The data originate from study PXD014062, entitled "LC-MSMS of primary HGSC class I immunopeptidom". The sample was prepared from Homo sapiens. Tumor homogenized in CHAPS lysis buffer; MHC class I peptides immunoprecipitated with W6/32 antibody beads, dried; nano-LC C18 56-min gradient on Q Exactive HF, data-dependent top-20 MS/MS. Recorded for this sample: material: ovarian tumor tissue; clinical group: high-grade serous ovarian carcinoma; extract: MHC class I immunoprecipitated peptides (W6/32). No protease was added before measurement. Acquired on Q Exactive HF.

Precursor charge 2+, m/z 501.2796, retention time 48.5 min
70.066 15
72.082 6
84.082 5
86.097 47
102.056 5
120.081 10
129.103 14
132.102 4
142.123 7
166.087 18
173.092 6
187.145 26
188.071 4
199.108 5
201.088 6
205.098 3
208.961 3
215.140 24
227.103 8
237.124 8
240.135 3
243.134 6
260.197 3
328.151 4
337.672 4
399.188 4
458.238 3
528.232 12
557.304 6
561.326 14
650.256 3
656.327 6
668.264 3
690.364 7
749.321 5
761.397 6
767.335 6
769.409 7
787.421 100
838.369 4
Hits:
* ITPETAEKL (prob. 99%)
Modifications: none
Monoisotopic mass: 1000.5441 Da
Mass error: +0.6 ppm
Bonds covered: 5 of 8
Protein: Cell division control protein 42 homolog (CDC42, P60953)
Protein positions: 137-145
Stretches of unproven order: I1-T2, T5-E7
Fragment assignments:
- immonium P, 70.066
- immonium K-NH3, 84.082
- immonium L/I, 86.097
- immonium E, 102.056
- y1, 132.102
- int(TA), 173.092
- a2, 187.145
- int(TP), 199.108
- int(AE), 201.088
- b2, 215.140
- int(PE), 227.103
- y2, 260.197
- int(TPE), 328.151
- int(PETA), 399.188
- int(PETAE), 528.232
- y5, 561.326
- int(PETAEK), 656.327
- y6, 690.364
- y7-H2O, 769.409
- y7, 787.421